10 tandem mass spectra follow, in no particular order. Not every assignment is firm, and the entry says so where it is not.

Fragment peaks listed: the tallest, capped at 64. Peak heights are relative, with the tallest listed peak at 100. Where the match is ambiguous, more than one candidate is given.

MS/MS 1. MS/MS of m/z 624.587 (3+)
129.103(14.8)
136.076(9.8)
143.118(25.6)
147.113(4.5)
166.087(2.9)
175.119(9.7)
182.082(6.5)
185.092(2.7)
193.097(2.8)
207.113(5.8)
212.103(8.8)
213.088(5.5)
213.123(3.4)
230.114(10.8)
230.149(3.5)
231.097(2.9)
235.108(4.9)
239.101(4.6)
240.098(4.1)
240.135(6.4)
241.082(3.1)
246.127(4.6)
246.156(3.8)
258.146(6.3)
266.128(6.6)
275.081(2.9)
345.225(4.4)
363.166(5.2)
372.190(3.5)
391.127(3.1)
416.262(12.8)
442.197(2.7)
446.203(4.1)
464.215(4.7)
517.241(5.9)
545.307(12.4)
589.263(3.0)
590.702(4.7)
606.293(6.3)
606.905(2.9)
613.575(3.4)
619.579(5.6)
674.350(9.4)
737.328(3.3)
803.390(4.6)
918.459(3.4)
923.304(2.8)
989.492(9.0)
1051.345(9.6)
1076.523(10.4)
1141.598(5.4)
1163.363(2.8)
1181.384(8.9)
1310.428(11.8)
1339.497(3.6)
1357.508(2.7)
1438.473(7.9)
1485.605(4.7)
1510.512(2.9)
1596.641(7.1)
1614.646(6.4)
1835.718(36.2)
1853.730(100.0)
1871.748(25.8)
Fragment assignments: y1 175.12 | y2 246.16 | y3 345.23 | y4 416.26 | y5 545.31 | y6 674.35 | y7 803.39 | y11 1357.51 | y12 1485.61 | y13 1614.65 | y11-H2O 1339.50 | y13-H2O 1596.64 | b2-H2O 240.10 | b2-NH3 241.08 | b7-NH3 923.30 | b8-H2O 1051.35 | b9-NH3 1181.38 | b9-H2O(2+) 590.70 | b10-NH3 1310.43 | b11-H2O 1438.47 | b12-NH3 1510.51 | a2 230.11 | parent 1871.75
ID: QEEKEEEEEEEAVAR and a calcium ion in place of two protons (+37.947 Da), position not fixed by the fragments (strong, 90%)
Protein match: Chromogranin-A (Chga, P26339)

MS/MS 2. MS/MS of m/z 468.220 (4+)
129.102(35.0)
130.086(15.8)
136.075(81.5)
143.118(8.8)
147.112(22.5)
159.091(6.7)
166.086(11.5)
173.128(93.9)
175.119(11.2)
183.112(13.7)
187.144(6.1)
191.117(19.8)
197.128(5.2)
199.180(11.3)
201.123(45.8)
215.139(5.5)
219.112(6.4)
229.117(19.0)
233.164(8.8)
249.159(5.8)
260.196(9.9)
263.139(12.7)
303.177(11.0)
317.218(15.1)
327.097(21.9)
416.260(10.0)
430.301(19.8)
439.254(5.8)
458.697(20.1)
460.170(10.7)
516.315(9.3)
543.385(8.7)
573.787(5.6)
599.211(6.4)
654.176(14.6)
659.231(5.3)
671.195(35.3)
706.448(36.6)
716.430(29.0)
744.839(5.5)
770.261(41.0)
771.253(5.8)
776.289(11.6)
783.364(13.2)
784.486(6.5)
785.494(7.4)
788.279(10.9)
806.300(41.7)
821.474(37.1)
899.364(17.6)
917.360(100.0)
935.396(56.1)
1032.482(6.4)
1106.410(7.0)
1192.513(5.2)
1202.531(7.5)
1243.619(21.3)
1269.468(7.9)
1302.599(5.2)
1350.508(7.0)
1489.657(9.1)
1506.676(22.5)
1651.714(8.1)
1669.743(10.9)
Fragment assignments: y1 147.11 | y2 260.20 | y3(2+) 187.14 | y9 1192.51 | y12 1506.68 | y13 1669.74 | b2 201.12 | b11 1350.51 | y1-H2O 129.10 | y1-NH3 130.09 | y10-H2O 1302.60 | y12-NH3 1489.66 | y12-H2O(2+) 744.84 | y13-H2O 1651.71 | b2-H2O 183.11 | a2 173.13 | immonium Y 136.08
ID: SIYGEKFEDENFILK + a calcium ion in place of two protons (+37.947 Da) (site open) (strong, 90%)
Protein match: Peptidyl-prolyl cis-trans isomerase A (Ppia, P17742)

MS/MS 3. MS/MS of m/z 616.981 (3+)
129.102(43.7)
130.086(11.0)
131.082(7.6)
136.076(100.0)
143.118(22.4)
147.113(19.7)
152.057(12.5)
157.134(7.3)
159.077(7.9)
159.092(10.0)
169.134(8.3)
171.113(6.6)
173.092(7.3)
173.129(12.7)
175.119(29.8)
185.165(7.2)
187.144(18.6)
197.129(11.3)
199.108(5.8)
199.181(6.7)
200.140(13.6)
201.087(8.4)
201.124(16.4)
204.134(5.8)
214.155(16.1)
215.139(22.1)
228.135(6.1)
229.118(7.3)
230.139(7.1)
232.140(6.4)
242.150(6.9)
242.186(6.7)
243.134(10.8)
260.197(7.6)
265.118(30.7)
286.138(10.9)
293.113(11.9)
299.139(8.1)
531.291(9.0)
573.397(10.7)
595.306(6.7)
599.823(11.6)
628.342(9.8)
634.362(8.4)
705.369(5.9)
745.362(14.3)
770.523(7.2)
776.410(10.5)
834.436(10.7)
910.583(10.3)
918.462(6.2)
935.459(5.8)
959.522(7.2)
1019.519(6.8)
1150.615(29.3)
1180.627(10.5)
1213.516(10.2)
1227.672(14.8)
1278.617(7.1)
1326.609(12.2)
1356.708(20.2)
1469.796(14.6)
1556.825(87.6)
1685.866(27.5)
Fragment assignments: y1 175.12 | y2 232.14 | y10 1227.67 | y11 1356.71 | y12 1469.80 | y13 1556.83 | y14 1685.87 | b2 293.11 | y14-H2O(2+) 834.44 | a2 265.12 | immonium Y 136.08
ID: YESLELC[+57.0215]RPVLQQ[+0.9840]GR (weak, 45%) or YESLELC[+57.0215]RPVLQ[+0.9840]QGR (weak, 45%)

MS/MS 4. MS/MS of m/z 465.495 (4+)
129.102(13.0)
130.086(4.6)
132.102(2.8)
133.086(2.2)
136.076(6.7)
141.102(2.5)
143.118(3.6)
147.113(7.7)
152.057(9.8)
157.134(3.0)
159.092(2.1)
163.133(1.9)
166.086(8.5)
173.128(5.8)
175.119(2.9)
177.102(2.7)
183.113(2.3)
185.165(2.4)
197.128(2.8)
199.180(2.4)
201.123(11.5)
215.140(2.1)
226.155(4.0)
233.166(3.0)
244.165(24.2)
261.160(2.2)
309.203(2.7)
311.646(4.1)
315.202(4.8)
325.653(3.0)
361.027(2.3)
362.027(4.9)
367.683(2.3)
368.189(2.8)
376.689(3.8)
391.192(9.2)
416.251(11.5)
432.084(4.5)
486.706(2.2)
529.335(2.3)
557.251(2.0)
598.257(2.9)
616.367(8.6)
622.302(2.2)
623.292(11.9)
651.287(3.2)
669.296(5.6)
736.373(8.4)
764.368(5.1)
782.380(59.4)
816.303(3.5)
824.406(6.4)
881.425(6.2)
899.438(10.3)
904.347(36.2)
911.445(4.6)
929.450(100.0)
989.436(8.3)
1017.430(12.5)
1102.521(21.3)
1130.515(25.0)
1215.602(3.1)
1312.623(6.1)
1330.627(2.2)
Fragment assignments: y1 147.11 | y2 244.17 | y3 315.20 | y4 416.25 | y5 529.34 | y6 616.37 | b9 904.35 | b10 1017.43 | b11 1130.52 | b13 1330.63 | y1-H2O 129.10 | y1-NH3 130.09 | y2-H2O 226.16 | b13-H2O 1312.62 | a10 989.44 | a11 1102.52
ID: GNPSGIQPDLLISLTAPK with a calcium ion in place of two protons (+37.947 Da) (unlocalised) (strong, 90%)
Protein match: NAD(P)H-hydrate epimerase (Naxe, Q8K4Z3)

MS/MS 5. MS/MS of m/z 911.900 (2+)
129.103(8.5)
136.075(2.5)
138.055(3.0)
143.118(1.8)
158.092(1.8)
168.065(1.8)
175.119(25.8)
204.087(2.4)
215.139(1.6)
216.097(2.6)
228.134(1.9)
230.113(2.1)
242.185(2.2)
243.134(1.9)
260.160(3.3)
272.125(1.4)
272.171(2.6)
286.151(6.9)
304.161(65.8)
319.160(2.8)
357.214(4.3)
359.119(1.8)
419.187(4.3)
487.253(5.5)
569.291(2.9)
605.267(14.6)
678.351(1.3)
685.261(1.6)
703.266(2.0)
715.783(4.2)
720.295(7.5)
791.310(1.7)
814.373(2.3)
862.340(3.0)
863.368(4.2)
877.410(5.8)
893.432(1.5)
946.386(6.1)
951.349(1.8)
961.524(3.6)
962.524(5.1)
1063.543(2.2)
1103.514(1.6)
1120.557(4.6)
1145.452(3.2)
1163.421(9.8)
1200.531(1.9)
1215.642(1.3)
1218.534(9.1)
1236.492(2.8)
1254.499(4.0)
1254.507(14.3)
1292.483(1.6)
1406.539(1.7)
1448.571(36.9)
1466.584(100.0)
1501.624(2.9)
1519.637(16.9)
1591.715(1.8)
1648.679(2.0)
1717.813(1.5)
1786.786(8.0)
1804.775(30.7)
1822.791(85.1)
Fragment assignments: none made
ID: none found

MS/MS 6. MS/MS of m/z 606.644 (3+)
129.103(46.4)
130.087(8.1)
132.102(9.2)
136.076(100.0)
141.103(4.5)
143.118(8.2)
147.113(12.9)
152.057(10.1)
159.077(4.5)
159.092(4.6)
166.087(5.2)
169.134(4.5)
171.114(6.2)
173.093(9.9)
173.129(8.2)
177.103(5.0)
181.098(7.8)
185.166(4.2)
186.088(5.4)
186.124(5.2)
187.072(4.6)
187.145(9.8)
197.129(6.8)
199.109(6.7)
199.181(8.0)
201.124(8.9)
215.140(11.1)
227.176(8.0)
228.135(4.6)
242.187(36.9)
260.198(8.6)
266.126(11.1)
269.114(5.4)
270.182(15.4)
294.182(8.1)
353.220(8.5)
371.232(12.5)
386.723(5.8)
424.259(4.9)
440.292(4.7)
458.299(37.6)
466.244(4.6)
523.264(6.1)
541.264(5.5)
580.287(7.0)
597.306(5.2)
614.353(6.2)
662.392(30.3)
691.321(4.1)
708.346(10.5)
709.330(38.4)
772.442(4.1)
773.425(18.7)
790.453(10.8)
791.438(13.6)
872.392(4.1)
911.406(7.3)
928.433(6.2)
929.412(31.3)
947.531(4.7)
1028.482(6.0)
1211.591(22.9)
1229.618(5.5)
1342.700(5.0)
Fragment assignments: y1 147.11 | y2 260.20 | y4 458.30 | y6 662.39 | y7 790.45 | b2 266.13 | b4 466.24 | b5 523.26 | b6 580.29 | b7 709.33 | b8 872.39 | b9 929.41 | b10 1028.48 | y1-H2O 129.10 | y1-NH3 130.09 | y2-H2O 242.19 | y4-H2O 440.29 | y5-H2O(2+) 294.18 | y7-H2O 772.44 | y7-NH3 773.43 | y7-H2O(2+) 386.72 | b7-H2O 691.32 | b9-H2O 911.41 | int(LG-CO) 143.12 | int(GQ[+0.9840]-CO) 159.08 | int(LG) 171.11 | int(SL-CO) 173.13 | int(PT-H2O) 181.10 | int(QG) 186.09 | int(GQ[+0.9840]) 187.07 | int(TI-CO) 187.15 | int(TI-H2O) 197.13 | int(PT) 199.11 | int(SL) 201.12 | int(TI) 215.14 | int(VQ) 228.14 | immonium Y 136.08
ID: HQSLGGQ[+0.9840]YGVQGFPTIK (very strong, 99%)
Molecular formula: C82H124N22O25 | Intensity explained: 72% | Backbone bonds with an ion: 12 of 16 | Protein match: Protein disulfide-isomerase A6 (Pdia6, Q922R8) | Residues the ladder does not order: H1-Q2, S3-L4, G12-F13, P14-T15

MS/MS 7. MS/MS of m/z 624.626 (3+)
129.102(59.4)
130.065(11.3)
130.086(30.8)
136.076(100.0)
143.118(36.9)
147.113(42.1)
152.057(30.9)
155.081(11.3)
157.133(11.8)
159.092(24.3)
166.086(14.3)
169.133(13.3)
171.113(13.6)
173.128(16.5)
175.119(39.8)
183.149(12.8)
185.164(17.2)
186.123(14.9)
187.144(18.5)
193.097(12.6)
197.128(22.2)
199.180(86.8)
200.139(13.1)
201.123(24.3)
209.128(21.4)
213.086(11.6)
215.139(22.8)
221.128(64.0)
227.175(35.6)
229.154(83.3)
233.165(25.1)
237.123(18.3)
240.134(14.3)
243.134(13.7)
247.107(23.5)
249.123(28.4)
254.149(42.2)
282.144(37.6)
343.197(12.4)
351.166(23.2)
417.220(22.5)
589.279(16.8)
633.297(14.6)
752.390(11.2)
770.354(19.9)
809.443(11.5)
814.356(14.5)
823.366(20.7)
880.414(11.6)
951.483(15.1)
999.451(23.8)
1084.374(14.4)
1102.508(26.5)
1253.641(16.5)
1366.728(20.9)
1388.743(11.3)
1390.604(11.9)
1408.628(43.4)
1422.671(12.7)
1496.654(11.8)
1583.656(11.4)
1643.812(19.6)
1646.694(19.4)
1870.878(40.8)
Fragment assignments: y1 175.12 | y3 417.22 | y5 633.30 | y6 770.35 | b2 227.18 | b9 1102.51 | a2 199.18
ID: ILFIFIDSDHTDNQR with a calcium ion in place of two protons (+37.947 Da) (unlocalised) (weak, 40%)

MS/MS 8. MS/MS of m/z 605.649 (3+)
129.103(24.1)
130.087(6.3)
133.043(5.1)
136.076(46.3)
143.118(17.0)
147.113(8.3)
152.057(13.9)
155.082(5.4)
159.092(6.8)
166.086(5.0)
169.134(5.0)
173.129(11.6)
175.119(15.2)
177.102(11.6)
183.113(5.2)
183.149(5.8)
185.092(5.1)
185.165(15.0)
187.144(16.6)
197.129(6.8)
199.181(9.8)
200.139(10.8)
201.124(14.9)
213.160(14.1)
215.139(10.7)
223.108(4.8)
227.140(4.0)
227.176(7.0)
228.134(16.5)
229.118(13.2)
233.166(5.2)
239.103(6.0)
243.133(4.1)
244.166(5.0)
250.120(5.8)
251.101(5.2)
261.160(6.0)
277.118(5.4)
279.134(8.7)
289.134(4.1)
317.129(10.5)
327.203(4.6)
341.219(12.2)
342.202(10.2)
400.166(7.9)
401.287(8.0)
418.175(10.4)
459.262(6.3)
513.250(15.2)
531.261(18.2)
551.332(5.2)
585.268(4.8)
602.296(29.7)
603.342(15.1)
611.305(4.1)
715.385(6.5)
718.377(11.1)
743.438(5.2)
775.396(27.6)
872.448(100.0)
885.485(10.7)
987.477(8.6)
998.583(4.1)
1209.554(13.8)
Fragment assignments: y1 147.11 | y16(2+) 872.45 | b3 228.13 | b4 327.20 | y1-H2O 129.10 | y1-NH3 130.09 | a3 200.14
ID: AGVVGPELHEKLLSAEK + a calcium ion in place of two protons (+37.947 Da) (site open) (weak, 40%)

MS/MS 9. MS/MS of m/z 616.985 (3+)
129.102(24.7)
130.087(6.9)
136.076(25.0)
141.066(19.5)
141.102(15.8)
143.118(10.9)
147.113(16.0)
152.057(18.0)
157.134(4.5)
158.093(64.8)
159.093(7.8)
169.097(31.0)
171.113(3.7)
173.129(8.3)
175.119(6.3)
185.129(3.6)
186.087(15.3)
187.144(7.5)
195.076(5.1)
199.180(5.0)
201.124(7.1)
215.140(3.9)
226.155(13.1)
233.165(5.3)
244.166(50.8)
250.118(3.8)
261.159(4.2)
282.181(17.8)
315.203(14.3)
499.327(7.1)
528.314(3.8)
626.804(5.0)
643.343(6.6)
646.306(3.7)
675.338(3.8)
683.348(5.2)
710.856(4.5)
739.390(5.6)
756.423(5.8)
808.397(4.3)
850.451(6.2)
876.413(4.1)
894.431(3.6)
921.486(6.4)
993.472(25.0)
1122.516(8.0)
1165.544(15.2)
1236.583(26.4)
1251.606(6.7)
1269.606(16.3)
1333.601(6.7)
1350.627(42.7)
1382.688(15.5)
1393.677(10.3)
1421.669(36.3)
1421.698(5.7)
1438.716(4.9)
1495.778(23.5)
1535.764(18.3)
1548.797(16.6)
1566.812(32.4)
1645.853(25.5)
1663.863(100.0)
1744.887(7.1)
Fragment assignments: y1 147.11 | y2 244.17 | y3 315.20 | y5 499.33 | y8 894.43 | y11 1269.61 | y12 1382.69 | y13 1495.78 | y14 1566.81 | y15 1663.86 | b2 186.09 | b10 1122.52 | b12 1350.63 | b13 1421.67 | y1-H2O 129.10 | y1-NH3 130.09 | y2-H2O 226.16 | y8-H2O 876.41 | y11-H2O 1251.61 | y13-H2O(2+) 739.39 | y14-H2O 1548.80 | y15-H2O 1645.85 | b12-NH3 1333.60 | a2 158.09 | a13 1393.68 | int(AP-CO) 141.10 | int(AI-CO) 157.13 | int(AP) 169.10 | int(AI) 185.13 | int(IF-CO) 233.17 | int(IF) 261.16 | int(PAI) 282.18
ID: NAPAIIFIDELDAIAPK with a calcium ion in place of two protons (+37.947 Da); the site is not settled (strong, 90%)
Protein match: Transitional endoplasmic reticulum ATPase (Vcp, Q01853)

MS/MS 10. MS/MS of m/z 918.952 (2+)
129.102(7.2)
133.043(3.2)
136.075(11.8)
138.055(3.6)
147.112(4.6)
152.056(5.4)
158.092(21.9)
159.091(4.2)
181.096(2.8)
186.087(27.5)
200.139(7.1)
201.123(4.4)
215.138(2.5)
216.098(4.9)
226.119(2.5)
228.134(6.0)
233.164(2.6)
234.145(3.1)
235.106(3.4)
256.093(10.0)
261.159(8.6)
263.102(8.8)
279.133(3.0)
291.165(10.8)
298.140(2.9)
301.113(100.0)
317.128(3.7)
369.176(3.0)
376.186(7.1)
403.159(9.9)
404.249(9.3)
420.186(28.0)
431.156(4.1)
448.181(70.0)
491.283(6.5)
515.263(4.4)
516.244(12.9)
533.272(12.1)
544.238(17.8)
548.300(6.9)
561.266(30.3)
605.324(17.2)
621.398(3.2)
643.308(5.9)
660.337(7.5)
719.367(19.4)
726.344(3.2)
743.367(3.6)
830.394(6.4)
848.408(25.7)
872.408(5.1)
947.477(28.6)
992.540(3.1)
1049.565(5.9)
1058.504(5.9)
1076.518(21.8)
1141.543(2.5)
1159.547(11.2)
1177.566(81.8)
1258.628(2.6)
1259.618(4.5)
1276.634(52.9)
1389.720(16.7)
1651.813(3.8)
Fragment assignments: y1 147.11 | y2 234.15 | y3 291.17 | y4 404.25 | y5 491.28 | y6 548.30 | y7 605.32 | y8 719.37 | y9 848.41 | y10 947.48 | y11 1076.52 | y12 1177.57 | y13 1276.63 | y14 1389.72 | y16 1651.81 | b2 186.09 | b3 301.11 | b4 448.18 | b5 561.27 | b6 660.34 | y1-H2O 129.10 | y9-H2O 830.39 | y11-H2O 1058.50 | y12-H2O 1159.55 | y13-H2O 1258.63 | y13-NH3 1259.62 | b7-H2O 743.37 | b8-H2O 872.41 | a2 158.09 | a4 420.19 | a5 533.27 | int(VT) 201.12 | int(FL-CO) 233.16 | int(DF-CO) 235.11 | int(FL) 261.16 | int(DF) 263.10 | int(DFL) 376.19
ID: [+57.0215]-GADFLVTEVENGGSLGSK (weak, 55%)

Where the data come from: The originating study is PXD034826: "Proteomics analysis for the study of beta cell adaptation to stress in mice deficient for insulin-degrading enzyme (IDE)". In terms of species, the sample is from Mus musculus. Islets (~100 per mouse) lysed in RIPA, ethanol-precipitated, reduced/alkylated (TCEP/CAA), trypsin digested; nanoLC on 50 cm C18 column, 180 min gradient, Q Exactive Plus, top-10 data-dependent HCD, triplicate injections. Digested with trypsin. Fragment peaks have been charge-reduced to 1+ wherever their charge could be determined.